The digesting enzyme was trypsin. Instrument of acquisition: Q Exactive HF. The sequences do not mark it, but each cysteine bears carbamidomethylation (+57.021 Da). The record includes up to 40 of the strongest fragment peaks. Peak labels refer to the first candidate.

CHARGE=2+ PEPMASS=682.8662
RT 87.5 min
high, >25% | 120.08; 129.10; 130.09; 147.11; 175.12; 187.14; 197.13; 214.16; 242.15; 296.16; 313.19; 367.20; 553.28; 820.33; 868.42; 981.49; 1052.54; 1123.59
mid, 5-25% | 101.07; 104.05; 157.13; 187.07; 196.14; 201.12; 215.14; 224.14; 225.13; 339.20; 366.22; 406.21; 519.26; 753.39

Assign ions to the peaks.
y1 +K: 147.11
y4 +GAM: 406.21
y5 +F: 553.28
y7 +TV: 753.39
y8 +D: 868.42
y9 +I: 981.49
y10 +A: 1052.54
y11 +A: 1123.59
b2 +QL: 242.15
b3 +A: 313.19
y1-H2O: 129.10
y1-NH3: 130.09
b2-H2O: 224.14
b2-NH3: 225.13
b3-NH3: 296.16
b4-H2O: 366.22
b4-NH3: 367.20
a1: 101.07
a2: 214.16
internal TV: 201.12
immonium M: 104.05
immonium F: 120.08

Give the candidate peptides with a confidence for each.
* QLAAIDTVFGAMK	0.99

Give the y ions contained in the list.
y1, y4, y5, y7, y8, y9, y10 and y11.

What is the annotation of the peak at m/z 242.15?
The ion at m/z 242.15 is b2, corresponding to the first 2 residues (QL), charge 1+.